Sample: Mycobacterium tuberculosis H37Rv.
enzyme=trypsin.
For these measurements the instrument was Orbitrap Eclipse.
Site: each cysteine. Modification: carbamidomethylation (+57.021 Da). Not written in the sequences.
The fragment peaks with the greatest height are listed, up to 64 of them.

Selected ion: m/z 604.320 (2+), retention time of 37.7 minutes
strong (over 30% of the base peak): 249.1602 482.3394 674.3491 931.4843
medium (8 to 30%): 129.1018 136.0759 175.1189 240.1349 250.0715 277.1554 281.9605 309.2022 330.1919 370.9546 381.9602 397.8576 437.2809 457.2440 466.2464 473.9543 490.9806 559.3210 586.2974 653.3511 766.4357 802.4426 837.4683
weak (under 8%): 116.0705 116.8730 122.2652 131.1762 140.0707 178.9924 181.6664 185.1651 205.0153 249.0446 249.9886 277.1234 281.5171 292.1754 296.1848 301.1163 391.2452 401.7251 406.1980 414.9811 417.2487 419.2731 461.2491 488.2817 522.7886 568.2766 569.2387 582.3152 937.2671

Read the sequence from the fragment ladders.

With m/z 604.320 and charge 2+, the precursor has a neutral mass of 1206.625 Da.

Take water plus a proton (19.018) as the start and read the y series from the C-terminus:
y1 175.1189: +156.1011 = R
y3 417.2487: +242.1298 = a gap (could be E + L/I, or K + N, in either order)
y4 488.2817: +71.0330 = A
y5 559.3210: +71.0393 = A
y6 674.3491: +115.0281 = D
y7 802.4426: +128.0935 = K
y8 931.4843: +129.0417 = E
Gap between the last y ion and the whole peptide (MH+): 276.15 = a gap (could be L/I + Y, in either order)

The b series goes from the N-terminus, and its starting value is a proton (1.007):
b2 277.1554: +276.1481 = a gap (could be L/I + Y, in either order)
b3 406.1980: +129.0426 = E

These steps get as far as <276.1481>EKDAA<242.1298>R, leaving the gaps open.

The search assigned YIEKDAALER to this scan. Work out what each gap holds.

276.1481: YI, 276.147 by calculation
242.1298: LE, 242.127 by calculation
Its calculated mass is 1206.624 Da, and the precursor gives 1206.625.

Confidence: 0.99
Ion assignments:
ion	m/z
imm Y	136.0759
y1	175.1189
a2	249.1602
b2	277.1554
y7^2	401.7251
b3	406.1980
y3	417.2487
y8-H2O^2	457.2440
y8^2	466.2464
y4	488.2817
y9^2	522.7886
y5	559.3210
y6	674.3491
y7	802.4426
y8	931.4843
Probably co-isolated: DANAAIAAAQHR/2 at m/z 604.81, with b3 301.1163, y5 582.3152, y6 653.3511, y7 766.4357, y8 837.4683